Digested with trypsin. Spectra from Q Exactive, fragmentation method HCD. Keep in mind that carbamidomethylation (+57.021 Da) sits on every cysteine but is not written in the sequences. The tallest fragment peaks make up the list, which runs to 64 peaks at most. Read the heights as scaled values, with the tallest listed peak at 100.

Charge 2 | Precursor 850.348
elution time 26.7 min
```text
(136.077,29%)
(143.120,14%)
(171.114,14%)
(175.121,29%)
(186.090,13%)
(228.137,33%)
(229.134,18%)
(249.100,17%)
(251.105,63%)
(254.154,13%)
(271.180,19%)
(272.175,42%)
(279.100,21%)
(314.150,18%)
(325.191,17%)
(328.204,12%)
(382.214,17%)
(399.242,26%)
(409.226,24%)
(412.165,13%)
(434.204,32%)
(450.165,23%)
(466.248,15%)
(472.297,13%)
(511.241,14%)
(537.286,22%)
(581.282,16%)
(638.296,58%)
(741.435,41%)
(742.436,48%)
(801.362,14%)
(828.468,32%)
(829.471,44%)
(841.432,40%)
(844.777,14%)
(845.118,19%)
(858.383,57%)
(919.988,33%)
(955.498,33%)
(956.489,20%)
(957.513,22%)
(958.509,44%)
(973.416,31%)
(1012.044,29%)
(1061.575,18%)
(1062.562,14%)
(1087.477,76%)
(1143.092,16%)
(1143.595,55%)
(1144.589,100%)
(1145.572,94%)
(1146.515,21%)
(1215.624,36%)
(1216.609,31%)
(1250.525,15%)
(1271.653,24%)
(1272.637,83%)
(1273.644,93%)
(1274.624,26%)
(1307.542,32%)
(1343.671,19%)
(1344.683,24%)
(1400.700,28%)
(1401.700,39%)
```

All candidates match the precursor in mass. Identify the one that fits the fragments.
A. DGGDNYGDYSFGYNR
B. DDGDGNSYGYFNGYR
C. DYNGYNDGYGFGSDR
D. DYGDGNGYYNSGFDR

It is C, DYNGYNDGYGFGSDR.

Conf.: almost certain, 99%
Peaks accounted for:
m/z 136.077: imm. Y
m/z 175.121: y1
m/z 251.105: a2
m/z 279.100: b2
m/z 434.204: y4
m/z 450.165: b4
m/z 638.296: y6
m/z 801.362: y7
m/z 858.383: y8
m/z 973.416: y9
m/z 1250.525: y11
m/z 1307.542: y12